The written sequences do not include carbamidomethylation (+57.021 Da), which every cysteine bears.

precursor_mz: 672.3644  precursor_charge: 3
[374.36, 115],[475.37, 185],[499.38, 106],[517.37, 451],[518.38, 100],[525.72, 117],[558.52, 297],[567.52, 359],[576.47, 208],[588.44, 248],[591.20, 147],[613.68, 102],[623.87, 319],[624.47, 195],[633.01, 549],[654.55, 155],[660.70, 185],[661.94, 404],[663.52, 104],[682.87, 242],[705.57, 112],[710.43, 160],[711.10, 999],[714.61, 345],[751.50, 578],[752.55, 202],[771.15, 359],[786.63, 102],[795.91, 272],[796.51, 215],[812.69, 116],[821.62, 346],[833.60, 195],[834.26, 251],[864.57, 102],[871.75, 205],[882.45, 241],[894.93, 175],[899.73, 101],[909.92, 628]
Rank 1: LIHYPEEPATLYLTNLK - very high
Error: -3.1 ppm
Explained intensity: 45%
Bonds covered: 9 of 16
Measured neutral mass: 2014.071 Da
Fragment matches: {"751.50": "y6+", "633.01": "b11++", "567.52": "y10++", "771.15": "b13++", "821.62": "b14++", "714.61": "b12++", "588.44": "y5+", "882.45": "b7+", "576.47": "b10++", "752.55": "y6+ isotope", "624.47": "b5+", "475.37": "y4+", "894.93": "y15++", "525.72": "b9++", "812.69": "b14-H2O++", "374.36": "y3+", "705.57": "b12-H2O++", "499.38": "a4+", "864.57": "y7+"}

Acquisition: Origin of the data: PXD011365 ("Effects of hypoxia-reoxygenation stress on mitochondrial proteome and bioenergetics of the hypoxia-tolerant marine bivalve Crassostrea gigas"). Material from Magallana gigas was analysed. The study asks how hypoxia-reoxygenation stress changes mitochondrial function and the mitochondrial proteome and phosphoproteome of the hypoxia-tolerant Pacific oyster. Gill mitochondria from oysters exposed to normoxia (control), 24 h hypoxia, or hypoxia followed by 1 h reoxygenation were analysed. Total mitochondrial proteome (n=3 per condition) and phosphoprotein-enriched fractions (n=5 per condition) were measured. The sample: material: gill mitochondria; extract: phosphoprotein-enriched mitochondrial proteins. Cleavage enzyme: trypsin. MS2 resolution: low (0.5 m/z tolerance).